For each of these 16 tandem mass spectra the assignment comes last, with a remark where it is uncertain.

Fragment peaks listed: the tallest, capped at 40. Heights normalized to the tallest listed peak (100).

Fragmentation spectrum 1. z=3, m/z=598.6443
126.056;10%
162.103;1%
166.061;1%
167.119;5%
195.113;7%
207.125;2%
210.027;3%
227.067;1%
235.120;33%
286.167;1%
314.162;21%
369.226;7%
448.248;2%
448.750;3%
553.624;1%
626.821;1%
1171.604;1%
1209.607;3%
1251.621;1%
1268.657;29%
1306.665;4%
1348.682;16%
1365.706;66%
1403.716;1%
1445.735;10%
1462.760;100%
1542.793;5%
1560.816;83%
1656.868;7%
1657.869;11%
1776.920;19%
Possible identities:
  HPPPPPFQ[Deamidated]NQQRPPR 80%
  HPPPPPFQNQ[Deamidated]QRPPR 5%
  HPPPPPFQNQQ[Deamidated]RPPR 5%
Localization is not certain.
Peaks accounted for (best match):
| m/z | ion |
|---|---|
| 369.226 | y3 |
| 448.248 | y7(2+) |
| 1171.604 | y9 |
| 1268.657 | y10 |
| 1365.706 | y11 |
| 1462.760 | y12 |
| 1656.868 | y14 |
| 235.120 | b2 |
| 1251.621 | y10-NH3 |
| 1348.682 | y11-NH3 |
| 1445.735 | y12-NH3 |
| 1542.793 | y13-NH3 |
| 314.162 | b3-H2O |
| 207.125 | a2 |
| 167.119 | internal PP-CO |
| 195.113 | internal PP |
| 448.750 | y7(2+) iso1 |
| 1657.869 | y14 iso1 |

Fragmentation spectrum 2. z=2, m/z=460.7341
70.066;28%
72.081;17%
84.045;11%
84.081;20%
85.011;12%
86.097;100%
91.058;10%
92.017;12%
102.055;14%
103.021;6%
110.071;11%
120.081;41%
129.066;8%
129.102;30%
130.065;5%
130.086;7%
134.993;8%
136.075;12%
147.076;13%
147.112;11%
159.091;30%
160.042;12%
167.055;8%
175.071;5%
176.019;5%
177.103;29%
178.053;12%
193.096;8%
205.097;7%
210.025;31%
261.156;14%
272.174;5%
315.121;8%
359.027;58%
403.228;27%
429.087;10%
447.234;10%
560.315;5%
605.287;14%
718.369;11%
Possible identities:
  SSWLWNK 90%
Peaks accounted for:
| m/z | ion |
|---|---|
| 147.112 | y1 |
| 261.156 | y2 |
| 447.234 | y3 |
| 560.315 | y4 |
| 175.071 | b2 |
| 129.102 | y1-H2O |
| 130.086 | y1-NH3 |
| 147.076 | a2 |
| 84.081 | immonium K-NH3 |
| 86.097 | immonium L/I |
| 159.091 | immonium W |

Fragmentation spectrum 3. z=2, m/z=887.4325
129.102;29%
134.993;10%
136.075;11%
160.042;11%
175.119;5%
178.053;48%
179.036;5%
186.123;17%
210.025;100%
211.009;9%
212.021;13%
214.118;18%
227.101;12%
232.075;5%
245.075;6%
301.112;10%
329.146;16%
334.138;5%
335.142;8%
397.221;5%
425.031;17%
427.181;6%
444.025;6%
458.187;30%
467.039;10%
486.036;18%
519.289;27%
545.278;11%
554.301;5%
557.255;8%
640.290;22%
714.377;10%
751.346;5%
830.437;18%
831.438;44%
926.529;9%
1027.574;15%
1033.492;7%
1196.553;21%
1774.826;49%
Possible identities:
  C[Carbamidomethyl]AYTNHTVLPEALER 85%
Peaks accounted for:
| m/z | ion |
|---|---|
| 175.119 | y1 |
| 714.377 | y6 |
| 926.529 | y8 |
| 1027.574 | y9 |
| 232.075 | b2 |
| 136.075 | immonium Y |

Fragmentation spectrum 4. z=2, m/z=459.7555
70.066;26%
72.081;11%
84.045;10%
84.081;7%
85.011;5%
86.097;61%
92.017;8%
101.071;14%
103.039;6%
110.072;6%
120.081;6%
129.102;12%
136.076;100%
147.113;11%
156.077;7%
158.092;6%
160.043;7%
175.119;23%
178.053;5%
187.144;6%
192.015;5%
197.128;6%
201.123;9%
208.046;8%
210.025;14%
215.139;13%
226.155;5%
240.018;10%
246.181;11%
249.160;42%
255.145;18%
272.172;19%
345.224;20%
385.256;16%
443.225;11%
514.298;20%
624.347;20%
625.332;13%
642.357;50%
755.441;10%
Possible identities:
  YLQELPR 99%
Peaks accounted for:
| m/z | ion |
|---|---|
| 175.119 | y1 |
| 272.172 | y2 |
| 385.256 | y3 |
| 514.298 | y4 |
| 642.357 | y5 |
| 755.441 | y6 |
| 158.092 | y1-NH3 |
| 255.145 | y2-NH3 |
| 624.347 | y5-H2O |
| 625.332 | y5-NH3 |
| 249.160 | a2 |
| 70.066 | immonium P |
| 84.045 | immonium E-H2O |
| 86.097 | immonium L/I |
| 101.071 | immonium Q |
| 136.076 | immonium Y |

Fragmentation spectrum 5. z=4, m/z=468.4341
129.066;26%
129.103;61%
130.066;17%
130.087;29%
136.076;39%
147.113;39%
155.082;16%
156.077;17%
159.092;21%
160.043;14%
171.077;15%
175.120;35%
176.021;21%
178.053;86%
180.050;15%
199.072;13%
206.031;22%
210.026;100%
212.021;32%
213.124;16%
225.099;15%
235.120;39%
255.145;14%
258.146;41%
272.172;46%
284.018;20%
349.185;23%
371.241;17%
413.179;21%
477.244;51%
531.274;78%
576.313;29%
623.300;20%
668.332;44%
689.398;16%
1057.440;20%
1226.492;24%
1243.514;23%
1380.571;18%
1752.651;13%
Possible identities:
  TNDC[Carbamidomethyl]HWC[Carbamidomethyl]NDHC[Carbamidomethyl]VPR 99%
Peaks accounted for:
| m/z | ion |
|---|---|
| 175.120 | y1 |
| 272.172 | y2 |
| 371.241 | y3 |
| 531.274 | y4 |
| 668.332 | y5 |
| 1057.440 | y8 |
| 1243.514 | y9 |
| 1380.571 | y10 |
| 255.145 | y2-NH3 |
| 1226.492 | y9-NH3 |
| 1752.651 | y13-NH3 |
| 199.072 | b2-NH3 |
| 159.092 | immonium W |

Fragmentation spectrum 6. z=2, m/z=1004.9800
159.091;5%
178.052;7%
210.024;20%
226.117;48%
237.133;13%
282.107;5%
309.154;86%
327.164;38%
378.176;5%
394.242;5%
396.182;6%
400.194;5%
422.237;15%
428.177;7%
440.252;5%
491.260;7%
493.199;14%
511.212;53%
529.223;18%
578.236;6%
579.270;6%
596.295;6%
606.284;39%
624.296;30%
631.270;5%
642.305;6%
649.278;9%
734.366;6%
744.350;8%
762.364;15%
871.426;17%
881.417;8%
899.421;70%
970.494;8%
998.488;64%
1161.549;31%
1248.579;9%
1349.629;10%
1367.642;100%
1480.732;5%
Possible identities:
  DSPQTIPTYTDALHVYST 60%
Peaks accounted for:
| m/z | ion |
|---|---|
| 606.284 | y5 |
| 1367.642 | y12 |
| 1480.732 | y13 |
| 428.177 | b4 |
| 529.223 | b5 |
| 642.305 | b6 |
| 1349.629 | y12-H2O |
| 282.107 | b3-H2O |
| 511.212 | b5-H2O |
| 624.296 | b6-H2O |
| 309.154 | internal PQT-H2O |
| 327.164 | internal PQT |
| 400.194 | internal HVY |
| 440.252 | internal PQTI |
| 649.278 | internal PTYTDA |

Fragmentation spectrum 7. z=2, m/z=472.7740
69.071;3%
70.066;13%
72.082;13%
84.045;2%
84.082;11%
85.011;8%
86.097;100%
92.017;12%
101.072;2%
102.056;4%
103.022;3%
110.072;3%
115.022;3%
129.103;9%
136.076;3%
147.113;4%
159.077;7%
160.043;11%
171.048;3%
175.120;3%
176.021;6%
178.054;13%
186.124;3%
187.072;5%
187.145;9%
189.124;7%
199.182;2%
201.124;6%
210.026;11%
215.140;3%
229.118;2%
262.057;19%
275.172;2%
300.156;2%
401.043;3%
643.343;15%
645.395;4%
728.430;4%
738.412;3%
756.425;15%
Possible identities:
  KQSLGELIG 40%
Peaks accounted for:
| m/z | ion |
|---|---|
| 189.124 | y2 |
| 643.343 | b6 |
| 756.425 | b7 |
| 738.412 | b7-H2O |
| 728.430 | a7 |
| 300.156 | internal LGE |
| 84.045 | immonium E-H2O |
| 84.082 | immonium K-NH3 |
| 86.097 | immonium L/I |
| 101.072 | immonium Q |
| 102.056 | immonium E |

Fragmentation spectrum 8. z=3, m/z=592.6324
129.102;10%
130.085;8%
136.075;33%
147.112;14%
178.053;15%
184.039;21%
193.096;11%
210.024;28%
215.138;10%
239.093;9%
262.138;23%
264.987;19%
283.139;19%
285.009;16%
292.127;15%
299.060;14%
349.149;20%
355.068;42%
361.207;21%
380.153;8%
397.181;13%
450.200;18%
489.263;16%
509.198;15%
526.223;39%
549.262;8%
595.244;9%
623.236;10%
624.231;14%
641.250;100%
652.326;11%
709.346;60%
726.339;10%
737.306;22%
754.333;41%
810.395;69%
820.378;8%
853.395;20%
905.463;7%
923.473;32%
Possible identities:
  PGQNEDLVLTGYQVDK 99%
Peaks accounted for:
| m/z | ion |
|---|---|
| 147.112 | y1 |
| 262.138 | y2 |
| 361.207 | y3 |
| 489.263 | y4 |
| 652.326 | y5 |
| 709.346 | y6 |
| 810.395 | y7 |
| 923.473 | y8 |
| 283.139 | b3 |
| 397.181 | b4 |
| 526.223 | b5 |
| 641.250 | b6 |
| 754.333 | b7 |
| 853.395 | b8 |
| 129.102 | y1-H2O |
| 130.085 | y1-NH3 |
| 905.463 | y8-H2O |
| 380.153 | b4-NH3 |
| 509.198 | b5-NH3 |
| 623.236 | b6-H2O |
| 737.306 | b7-NH3 |
| 726.339 | a7 |
| 215.138 | internal LT |
| 292.127 | internal YQ |
| 349.149 | internal GYQ |
| 136.075 | immonium Y |

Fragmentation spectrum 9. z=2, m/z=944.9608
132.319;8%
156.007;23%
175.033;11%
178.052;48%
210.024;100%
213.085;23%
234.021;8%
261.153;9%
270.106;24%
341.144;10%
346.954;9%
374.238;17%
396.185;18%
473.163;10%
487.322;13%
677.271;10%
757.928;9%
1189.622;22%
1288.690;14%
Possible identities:
  AGPDMEVGATDLMNILNK 90%
Peaks accounted for:
| m/z | ion |
|---|---|
| 261.153 | y2 |
| 374.238 | y3 |
| 487.322 | y4 |
| 1189.622 | y11 |
| 1288.690 | y12 |
| 341.144 | b4 |
| 270.106 | internal GPD |

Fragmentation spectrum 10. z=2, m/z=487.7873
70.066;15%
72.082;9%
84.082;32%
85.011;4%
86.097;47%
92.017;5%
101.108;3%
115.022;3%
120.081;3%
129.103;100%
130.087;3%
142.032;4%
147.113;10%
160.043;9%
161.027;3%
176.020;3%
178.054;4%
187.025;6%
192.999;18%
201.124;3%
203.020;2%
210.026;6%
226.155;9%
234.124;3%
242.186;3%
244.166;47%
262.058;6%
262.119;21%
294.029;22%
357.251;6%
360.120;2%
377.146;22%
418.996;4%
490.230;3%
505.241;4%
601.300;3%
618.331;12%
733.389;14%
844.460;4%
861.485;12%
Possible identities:
  IKNFDIPK 99%
Peaks accounted for:
| m/z | ion |
|---|---|
| 147.113 | y1 |
| 244.166 | y2 |
| 357.251 | y3 |
| 733.389 | y6 |
| 861.485 | y7 |
| 242.186 | b2 |
| 618.331 | b5 |
| 129.103 | y1-H2O |
| 130.087 | y1-NH3 |
| 226.155 | y2-H2O |
| 844.460 | y7-NH3 |
| 601.300 | b5-NH3 |
| 377.146 | internal NFD |
| 490.230 | internal NFDI |
| 505.241 | internal KNFD |
| 70.066 | immonium P |
| 84.082 | immonium K-NH3 |
| 86.097 | immonium L/I |
| 101.108 | immonium K |
| 120.081 | immonium F |

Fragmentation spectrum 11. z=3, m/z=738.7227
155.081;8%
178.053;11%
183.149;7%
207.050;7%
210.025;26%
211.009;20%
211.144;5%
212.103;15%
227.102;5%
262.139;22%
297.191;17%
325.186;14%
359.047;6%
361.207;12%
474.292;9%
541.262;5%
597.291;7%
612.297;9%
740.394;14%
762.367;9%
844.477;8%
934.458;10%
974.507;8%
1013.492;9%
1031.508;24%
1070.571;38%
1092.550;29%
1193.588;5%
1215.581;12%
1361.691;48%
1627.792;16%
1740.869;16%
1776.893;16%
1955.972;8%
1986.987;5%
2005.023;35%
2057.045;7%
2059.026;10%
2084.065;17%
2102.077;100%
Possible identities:
  IPGGLSEAKPATPEIQEIVDK and a sodium ion in place of a proton (+21.982 Da), position not fixed by the fragments 90%
Peaks accounted for:
| m/z | ion |
|---|---|
| 262.139 | y2 |
| 361.207 | y3 |
| 474.292 | y4 |
| 844.477 | y7 |
| 1092.550 | y9 |
| 1193.588 | y10 |
| 1361.691 | y12 |
| 1776.893 | y16 |
| 211.144 | b2 |
| 325.186 | b4 |
| 1740.869 | b17 |
| 1986.987 | y19-NH3 |
| 2084.065 | y20-NH3 |
| 183.149 | a2 |
| 297.191 | a4 |
| 212.103 | internal PGG |
| 541.262 | internal PGGLSE |

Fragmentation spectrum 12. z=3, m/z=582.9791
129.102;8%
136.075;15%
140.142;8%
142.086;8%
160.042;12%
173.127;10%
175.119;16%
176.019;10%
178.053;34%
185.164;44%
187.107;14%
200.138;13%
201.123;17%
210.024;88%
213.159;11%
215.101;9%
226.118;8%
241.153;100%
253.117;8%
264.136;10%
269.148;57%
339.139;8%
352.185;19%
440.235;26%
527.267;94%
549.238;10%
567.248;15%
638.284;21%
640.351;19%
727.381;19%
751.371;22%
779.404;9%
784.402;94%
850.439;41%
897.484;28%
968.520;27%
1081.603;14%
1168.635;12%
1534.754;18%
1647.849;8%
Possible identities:
  VLGGDHSLAIGSISGHAR 99%
Peaks accounted for:
| m/z | ion |
|---|---|
| 175.119 | y1 |
| 440.235 | y4 |
| 527.267 | y5 |
| 264.136 | y5(2+) |
| 640.351 | y6 |
| 727.381 | y7 |
| 784.402 | y8 |
| 897.484 | y9 |
| 968.520 | y10 |
| 1081.603 | y11 |
| 1168.635 | y12 |
| 1534.754 | y16 |
| 1647.849 | y17 |
| 213.159 | b2 |
| 779.404 | b8 |
| 850.439 | b9 |
| 185.164 | a2 |
| 173.127 | internal SL-CO |
| 201.123 | internal SL |

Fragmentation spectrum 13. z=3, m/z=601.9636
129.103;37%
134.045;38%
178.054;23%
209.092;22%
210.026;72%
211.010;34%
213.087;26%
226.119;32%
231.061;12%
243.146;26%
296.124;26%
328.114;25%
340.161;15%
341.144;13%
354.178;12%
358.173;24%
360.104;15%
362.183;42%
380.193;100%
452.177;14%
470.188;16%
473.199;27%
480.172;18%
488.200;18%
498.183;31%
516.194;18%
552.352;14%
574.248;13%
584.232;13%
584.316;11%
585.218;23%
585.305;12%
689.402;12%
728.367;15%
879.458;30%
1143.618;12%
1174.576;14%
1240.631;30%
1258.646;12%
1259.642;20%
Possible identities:
  ELHPVLKNPDDPDTVD 90%
Peaks accounted for:
| m/z | ion |
|---|---|
| 134.045 | y1 |
| 380.193 | b3 |
| 689.402 | b6 |
| 1143.618 | b10 |
| 1258.646 | b11 |
| 362.183 | b3-H2O |
| 1240.631 | b11-H2O |
| 328.114 | internal PDD |
| 552.352 | internal PVLKN |

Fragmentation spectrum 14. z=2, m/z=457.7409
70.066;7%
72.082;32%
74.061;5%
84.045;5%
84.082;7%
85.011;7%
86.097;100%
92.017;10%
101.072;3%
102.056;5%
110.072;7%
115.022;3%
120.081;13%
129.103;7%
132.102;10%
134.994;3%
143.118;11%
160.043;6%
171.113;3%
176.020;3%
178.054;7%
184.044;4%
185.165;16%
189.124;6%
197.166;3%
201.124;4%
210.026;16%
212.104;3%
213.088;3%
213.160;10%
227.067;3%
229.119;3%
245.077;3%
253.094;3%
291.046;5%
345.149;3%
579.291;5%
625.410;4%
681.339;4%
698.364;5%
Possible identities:
  VIHDNFGI 55%
Peaks accounted for:
| m/z | ion |
|---|---|
| 132.102 | y1 |
| 189.124 | y2 |
| 213.160 | b2 |
| 579.291 | b5 |
| 171.113 | y2-H2O |
| 185.165 | a2 |
| 253.094 | internal HD |
| 72.082 | immonium V |
| 86.097 | immonium L/I |
| 110.072 | immonium H |
| 120.081 | immonium F |

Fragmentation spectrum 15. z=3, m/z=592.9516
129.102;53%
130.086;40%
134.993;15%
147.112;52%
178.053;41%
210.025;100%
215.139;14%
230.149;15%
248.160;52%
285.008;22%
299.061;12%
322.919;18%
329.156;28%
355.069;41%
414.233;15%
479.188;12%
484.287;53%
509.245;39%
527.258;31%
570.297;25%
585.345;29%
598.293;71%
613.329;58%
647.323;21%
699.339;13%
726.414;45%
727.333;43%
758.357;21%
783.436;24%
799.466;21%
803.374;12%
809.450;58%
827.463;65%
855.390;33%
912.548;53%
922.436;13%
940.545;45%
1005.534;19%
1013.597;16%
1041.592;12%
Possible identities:
  RD[Carbamidomethyl]PTAEQFQEELEK 40%
  [Carbamidomethyl]-RDPTAEQFQEELEK 30%
Localization is not certain.
Peaks accounted for (best match):
| m/z | ion |
|---|---|
| 147.112 | y1 |
| 647.323 | y5 |
| 329.156 | b2 |
| 527.258 | b4 |
| 598.293 | b5 |
| 727.333 | b6 |
| 855.390 | b7 |
| 129.102 | y1-H2O |
| 130.086 | y1-NH3 |
| 758.357 | y6-NH3 |
| 509.245 | b4-H2O |
| 570.297 | a5 |
| 699.339 | a6 |

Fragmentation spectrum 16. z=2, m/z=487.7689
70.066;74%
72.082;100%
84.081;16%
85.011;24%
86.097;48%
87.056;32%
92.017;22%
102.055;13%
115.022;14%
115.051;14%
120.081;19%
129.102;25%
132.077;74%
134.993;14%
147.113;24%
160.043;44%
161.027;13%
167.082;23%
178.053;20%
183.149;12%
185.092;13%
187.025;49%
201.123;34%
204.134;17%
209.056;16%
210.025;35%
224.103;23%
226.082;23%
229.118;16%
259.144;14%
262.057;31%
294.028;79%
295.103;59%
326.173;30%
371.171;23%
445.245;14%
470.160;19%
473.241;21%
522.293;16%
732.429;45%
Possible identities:
  NQPIDFLK 60%
Peaks accounted for:
| m/z | ion |
|---|---|
| 147.113 | y1 |
| 522.293 | y4 |
| 732.429 | y6 |
| 129.102 | y1-H2O |
| 226.082 | b2-NH3 |
| 87.056 | a1 |
| 326.173 | internal PID |
| 473.241 | internal PIDF |
| 70.066 | immonium P |
| 84.081 | immonium K-NH3 |
| 86.097 | immonium L/I |
| 120.081 | immonium F |

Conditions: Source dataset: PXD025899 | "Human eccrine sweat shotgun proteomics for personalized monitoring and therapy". The sample is from Homo sapiens. The peptides result from digestion with trypsin. The instrument in this experiment was Q Exactive Plus. Fragment peaks have been charge-reduced to 1+ wherever their charge could be determined.